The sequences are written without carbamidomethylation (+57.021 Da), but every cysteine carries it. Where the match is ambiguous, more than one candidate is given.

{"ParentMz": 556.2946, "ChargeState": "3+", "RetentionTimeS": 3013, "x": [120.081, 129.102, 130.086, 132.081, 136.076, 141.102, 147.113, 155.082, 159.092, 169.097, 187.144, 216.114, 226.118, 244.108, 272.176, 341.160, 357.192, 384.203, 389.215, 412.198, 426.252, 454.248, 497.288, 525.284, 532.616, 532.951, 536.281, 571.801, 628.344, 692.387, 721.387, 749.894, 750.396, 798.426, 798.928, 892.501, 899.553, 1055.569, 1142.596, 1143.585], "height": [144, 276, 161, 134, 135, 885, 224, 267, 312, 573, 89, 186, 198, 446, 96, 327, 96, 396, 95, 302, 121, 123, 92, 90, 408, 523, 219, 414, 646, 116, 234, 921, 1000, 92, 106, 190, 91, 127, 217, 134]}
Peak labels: 147.11 [y1 +K], 389.22 [y4 +GGQ], 536.28 [y5 +F], 692.39 [y6 +R], 892.50 [y8 +SL], 1055.57 [y9 +Y], 1142.60 [y10 +S], 571.80 [y10^2], 628.34 [y11^2 +L], 721.39 [y12^2 +W], 749.89 [y13^2 +G], 798.43 [y14^2 +P], 532.62 [y14^3], 169.10 [b2 +AP], 226.12 [b3 +G], 412.20 [b4 +W], 525.28 [b5 +L], 129.10 [y1-H2O], 130.09 [y1-NH3], 141.10 [a2], 384.20 [a4], 497.29 [a5], 155.08 [int. PG], 216.11 [int. GW-CO], 244.11 [int. GW], 341.16 [int. PGW], 357.19 [int. GWL], 454.25 [int. PGWL], 120.08 [imm F], 136.08 [imm Y], 159.09 [imm W], 532.95 [y14^3 isotope], 750.40 [y13^2 isotope], 798.93 [y14^2 isotope]
Call: APGWLSYSLRFGGQK
Match confidence: almost certain
Modifications: none
Formula: C78H115N21O20
Precursor error: -0.5 ppm
Explained intensity: 94%
Cleavages seen: 11 of 14
From protein: Disintegrin and metalloproteinase domain-containing protein 21 (ADAM21, Q9UKJ8)
Location: 57-71
Organism: Homo sapiens
Observed mass: 1665.862 Da
Residues the ladder does not order: S8-L9, G12-Q14

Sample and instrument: Species sampled: Homo sapiens. Protease used: trypsin. Fragmentation mode: HCD.